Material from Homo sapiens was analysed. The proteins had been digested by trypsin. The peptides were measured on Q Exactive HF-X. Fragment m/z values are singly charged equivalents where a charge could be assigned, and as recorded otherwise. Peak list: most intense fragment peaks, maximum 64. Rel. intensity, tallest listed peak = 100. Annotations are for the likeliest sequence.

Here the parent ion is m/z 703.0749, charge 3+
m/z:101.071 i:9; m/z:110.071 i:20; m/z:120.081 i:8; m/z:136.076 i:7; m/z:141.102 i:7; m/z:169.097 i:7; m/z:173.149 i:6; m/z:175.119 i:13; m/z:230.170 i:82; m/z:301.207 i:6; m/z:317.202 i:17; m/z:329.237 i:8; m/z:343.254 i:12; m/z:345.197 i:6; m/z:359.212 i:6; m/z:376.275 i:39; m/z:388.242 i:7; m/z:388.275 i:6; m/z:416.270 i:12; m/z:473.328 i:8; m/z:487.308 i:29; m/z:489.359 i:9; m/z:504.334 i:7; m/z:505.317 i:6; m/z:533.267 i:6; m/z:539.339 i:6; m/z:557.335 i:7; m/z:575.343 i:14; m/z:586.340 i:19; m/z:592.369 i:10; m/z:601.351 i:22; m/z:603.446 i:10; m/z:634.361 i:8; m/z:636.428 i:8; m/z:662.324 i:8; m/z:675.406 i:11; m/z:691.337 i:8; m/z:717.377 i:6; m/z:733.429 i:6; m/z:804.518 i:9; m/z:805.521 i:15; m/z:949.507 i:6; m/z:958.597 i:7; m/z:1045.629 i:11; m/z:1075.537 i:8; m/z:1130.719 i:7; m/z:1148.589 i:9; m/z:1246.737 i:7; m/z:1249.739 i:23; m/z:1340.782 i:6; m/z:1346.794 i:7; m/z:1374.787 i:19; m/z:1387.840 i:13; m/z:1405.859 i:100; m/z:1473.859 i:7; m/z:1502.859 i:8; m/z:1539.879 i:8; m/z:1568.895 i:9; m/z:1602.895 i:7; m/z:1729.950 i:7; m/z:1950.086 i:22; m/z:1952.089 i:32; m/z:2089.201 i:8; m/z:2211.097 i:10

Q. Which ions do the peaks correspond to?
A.
- y1 +K(tmt), 376.275
- y2 +E, 505.317
- y3 +E, 634.361
- y4 +V, 733.429
- y6 +SE, 949.507
- b1 +(tmt)-E, 359.212
- b4 +LK(tmt)E, 958.597
- b5 +S, 1045.629
- b8 +LSE, 1374.787
- b9 +V, 1473.859
- b10 +E, 1602.895
- y2-H2O, 487.308
- a8, 1346.794
- intact tag, 230.170

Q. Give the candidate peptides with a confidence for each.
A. {"(tmt)-ELK(tmt)ESLSEVEEK(tmt)": 0.99}

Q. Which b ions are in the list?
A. b1, b4, b5, b8, b9 and b10.

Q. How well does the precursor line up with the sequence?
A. Theoretical m/z = 703.0749, thus error = 0.0 ppm.

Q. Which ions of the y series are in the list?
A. y1, y2, y3, y4 and y6.